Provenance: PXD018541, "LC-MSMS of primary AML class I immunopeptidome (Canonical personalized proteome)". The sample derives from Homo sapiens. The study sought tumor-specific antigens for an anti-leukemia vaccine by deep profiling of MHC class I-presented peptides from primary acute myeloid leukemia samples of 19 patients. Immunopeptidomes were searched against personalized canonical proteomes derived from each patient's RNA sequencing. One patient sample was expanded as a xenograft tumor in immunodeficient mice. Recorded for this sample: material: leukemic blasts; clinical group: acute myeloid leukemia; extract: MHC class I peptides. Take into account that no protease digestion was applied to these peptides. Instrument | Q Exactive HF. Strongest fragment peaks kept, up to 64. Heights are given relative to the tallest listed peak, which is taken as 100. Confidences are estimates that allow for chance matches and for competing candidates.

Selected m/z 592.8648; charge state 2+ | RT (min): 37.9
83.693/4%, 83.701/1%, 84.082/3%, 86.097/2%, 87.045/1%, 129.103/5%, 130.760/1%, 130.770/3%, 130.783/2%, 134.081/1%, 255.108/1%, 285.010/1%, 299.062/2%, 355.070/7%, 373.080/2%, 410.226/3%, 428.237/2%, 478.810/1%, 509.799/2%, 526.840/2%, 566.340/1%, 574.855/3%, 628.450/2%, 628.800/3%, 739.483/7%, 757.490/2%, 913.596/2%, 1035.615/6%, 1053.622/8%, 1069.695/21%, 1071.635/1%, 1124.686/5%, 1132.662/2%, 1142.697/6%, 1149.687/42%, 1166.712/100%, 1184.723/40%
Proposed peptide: DRRERVLKL
Reliability: almost certain
Mods: none
Error: +0.1 ppm
Bonds covered: 5 of 8
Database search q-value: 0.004
Source protein: ELL-associated factor 2 (EAF2, Q96CJ1)
Observed mass: 1183.715 Da
Residues whose order the peaks leave open: R5-K8
Peak identities: immonium K-NH3 = 84.082 | immonium L/I = 86.097 | b2-NH3 = 255.108 | b3-H2O = 410.226 | b3 = 428.237 | y8-NH3(2+) = 526.840 | y5 = 628.450 | y6-H2O = 739.483 | y6 = 757.490 | y7 = 913.596 | b8-H2O = 1035.615 | b8 = 1053.622 | y8 = 1069.695 | precursor = 1184.723